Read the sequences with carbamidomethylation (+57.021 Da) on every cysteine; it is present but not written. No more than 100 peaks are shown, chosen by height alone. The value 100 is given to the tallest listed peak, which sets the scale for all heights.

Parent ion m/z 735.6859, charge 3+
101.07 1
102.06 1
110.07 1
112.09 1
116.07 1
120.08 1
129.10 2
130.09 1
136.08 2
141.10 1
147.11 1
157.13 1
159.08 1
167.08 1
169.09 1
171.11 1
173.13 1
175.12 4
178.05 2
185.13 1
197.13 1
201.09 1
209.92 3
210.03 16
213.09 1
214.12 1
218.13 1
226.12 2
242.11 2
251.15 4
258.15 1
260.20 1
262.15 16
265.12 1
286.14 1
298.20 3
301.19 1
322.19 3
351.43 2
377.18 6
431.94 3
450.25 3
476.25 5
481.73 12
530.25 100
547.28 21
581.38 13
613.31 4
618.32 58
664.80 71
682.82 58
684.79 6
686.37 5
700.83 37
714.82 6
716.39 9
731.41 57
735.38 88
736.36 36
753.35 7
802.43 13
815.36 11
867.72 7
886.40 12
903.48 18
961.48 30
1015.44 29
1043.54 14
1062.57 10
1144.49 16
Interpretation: LHAQYSDAEETGTALAAVDSR
Confidence: 99%
Elemental formula: C92H145N27O36 | Error: +0.6 ppm | Cleavages seen: 18 of 20 | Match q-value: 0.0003 | Protein match: Uncharacterized protein (CHLRE_05g242858v5, A0A2K3DSE3) | Taxon: Chlamydomonas reinhardtii
What each peak is: Q immonium 101.07, E immonium 102.06, H immonium 110.07, R-17 immonium 112.09, Y immonium 136.08, int(AL-28) 157.13, int(TG) 159.08, int(AV) 171.11, y_1 175.12, int(AL) 185.13, int(AE) 201.09, b_2 251.15, y_2 262.15, b_3 322.19, y_3 377.18, b_4 450.25, y_4 476.25, y_5-17 530.25, y_5 547.28, b_5 613.31, y_6 618.32, y_7 731.41, y_15^2+ 753.35, y_8 802.43, b_7 815.36, b_8 886.40, y_9 903.48, b_9 1015.44, y_11-18 1043.54, b_10 1144.49

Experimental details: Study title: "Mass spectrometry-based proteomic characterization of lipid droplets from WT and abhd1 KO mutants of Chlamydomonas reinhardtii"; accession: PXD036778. Source species: Chlamydomonas reinhardtii. The sample: material: isolated lipid droplets; treatment: nitrogen starvation; genotype: wild type. Enzyme: trypsin. Which instrument? Q Exactive HF.